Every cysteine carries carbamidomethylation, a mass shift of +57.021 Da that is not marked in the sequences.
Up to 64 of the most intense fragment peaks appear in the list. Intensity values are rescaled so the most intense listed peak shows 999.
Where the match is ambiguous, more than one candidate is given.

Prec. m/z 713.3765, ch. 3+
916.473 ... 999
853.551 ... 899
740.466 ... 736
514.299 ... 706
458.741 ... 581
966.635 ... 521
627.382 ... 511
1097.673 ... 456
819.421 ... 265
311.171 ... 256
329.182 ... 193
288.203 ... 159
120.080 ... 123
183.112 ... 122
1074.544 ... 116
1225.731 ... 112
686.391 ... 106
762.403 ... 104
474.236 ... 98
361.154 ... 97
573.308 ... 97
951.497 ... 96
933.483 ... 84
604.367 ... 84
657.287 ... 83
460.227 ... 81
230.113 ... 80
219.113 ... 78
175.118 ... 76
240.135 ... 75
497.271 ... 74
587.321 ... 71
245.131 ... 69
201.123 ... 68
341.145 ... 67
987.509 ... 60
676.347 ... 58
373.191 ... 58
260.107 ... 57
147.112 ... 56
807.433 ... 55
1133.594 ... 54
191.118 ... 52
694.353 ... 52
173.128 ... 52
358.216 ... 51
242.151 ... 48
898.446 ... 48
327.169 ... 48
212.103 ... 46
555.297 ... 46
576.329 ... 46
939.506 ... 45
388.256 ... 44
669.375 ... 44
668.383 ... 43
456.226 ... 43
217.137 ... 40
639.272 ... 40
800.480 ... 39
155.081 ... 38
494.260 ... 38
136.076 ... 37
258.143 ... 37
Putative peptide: FAIQSFLSGLSAPGGESTGAIK
Confidence: very high
PTMs: none
Matched intensity: 35%
Bonds covered: 12 of 21
Observed mass: 2137.108 Da
Fragment matches: y10 (916.473), y10++ (458.741), y9 (819.421), immonium F (120.080), y12 (1074.544), y8 (762.403), b9 (951.497), b9-H2O (933.483), internal TGA (230.113), b2 (219.113), internal LSG-H2O (240.135), internal PGGE (341.145), y11 (987.509), b6-H2O (676.347), y8-NH3++ (373.191), y1 (147.112), b7 (807.433), b11-H2O (1133.594), a2 (191.118), b6 (694.353), internal GAI (242.151), internal PGG (212.103), y6 (576.329), y4 (388.256), y11++ (494.260), internal LSG (258.143)
Probably co-isolated: VTQMLLLLPELR [z=2] - y1 (175.118), b2 (201.123), y2 (288.203), b3 (329.182), y4 (514.299), b5 (573.308), y5 (627.382), b6 (686.391), y6 (740.466), y7 (853.551), y8 (966.635), y9 (1097.673), y10 (1225.731)

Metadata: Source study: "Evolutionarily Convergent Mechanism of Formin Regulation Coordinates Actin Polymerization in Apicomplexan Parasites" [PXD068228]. Organism: Toxoplasma gondii ME49. Sample details: strain: ME49; extract: in-gel tryptic digest. Digest: trypsin. Mass spectrometer used: Orbitrap Eclipse.